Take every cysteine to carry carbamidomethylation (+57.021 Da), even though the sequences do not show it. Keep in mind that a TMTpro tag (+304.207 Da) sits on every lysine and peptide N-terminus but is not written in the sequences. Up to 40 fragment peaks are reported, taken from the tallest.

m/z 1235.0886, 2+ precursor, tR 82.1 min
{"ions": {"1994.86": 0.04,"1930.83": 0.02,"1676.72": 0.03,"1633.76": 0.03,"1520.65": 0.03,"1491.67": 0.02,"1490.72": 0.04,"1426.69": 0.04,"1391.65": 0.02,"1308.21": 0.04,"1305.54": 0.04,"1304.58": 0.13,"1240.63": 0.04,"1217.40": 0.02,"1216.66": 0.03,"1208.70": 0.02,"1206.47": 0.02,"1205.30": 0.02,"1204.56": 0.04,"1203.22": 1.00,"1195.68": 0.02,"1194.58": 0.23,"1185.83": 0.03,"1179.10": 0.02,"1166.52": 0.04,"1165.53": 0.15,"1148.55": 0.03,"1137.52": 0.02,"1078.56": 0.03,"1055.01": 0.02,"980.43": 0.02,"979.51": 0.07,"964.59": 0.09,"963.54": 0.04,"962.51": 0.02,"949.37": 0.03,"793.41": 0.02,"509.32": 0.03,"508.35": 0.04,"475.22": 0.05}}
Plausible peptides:
#1 LNFNGEGEPEELM[+15.9949]VDNWR | 90%
Modified residues: oxidation on M13 | Formula: C101[13C]7H162N26[15N]2O36S | From protein: Carbonic anhydrase 2 (CA2, P00918) | Residues: 228-245 | Protein's organism: Homo sapiens | Measured neutral mass: 2468.163 Da | Residues whose order the peaks leave open: L1-N4, G5-E6, G7-E8, P9-E10, M13-D15, N16-R18
Marked peaks: y3 (475.22), b4 (793.41), y7 (949.37), b6-NH3 (962.51), b6 (979.51), b6 M+1 (980.43), y8 (1078.56), a8 (1137.52), b8-NH3 (1148.55), b8 (1165.53), b8 M+1 (1166.52), y10 (1304.58), y10 M+1 (1305.54), b10 (1391.65), y12 (1490.72), y12 M+1 (1491.67), b11 (1520.65), b12 (1633.76), y14 (1676.72), b15 (1994.86)

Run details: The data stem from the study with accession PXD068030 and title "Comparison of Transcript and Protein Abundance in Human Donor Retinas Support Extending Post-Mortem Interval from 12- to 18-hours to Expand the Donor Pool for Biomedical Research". Organism(s): Homo sapiens. The study tested whether extending the post-mortem interval from 12 to 18 hours changes transcript and protein abundance in human donor retinas. Paired eyes from 7 donors were used: the right eye retina was preserved at 12 hours and the left eye at 18 hours. Proteins were measured by TMTpro 16-plex quantitative proteomics, with all samples in one multiplex split into high-pH fractions. The sample: material: retina (macular punch inferior to fovea); mixed in multiplex: post-mortem interval 12 h and 18 h, 7 donors; fraction: high pH fraction 21% acetonitrile. Proteolysis was carried out with trypsin. Data were collected with CID fragmentation on Orbitrap Eclipse. Fragment masses are of low resolution, good to about 0.5 m/z.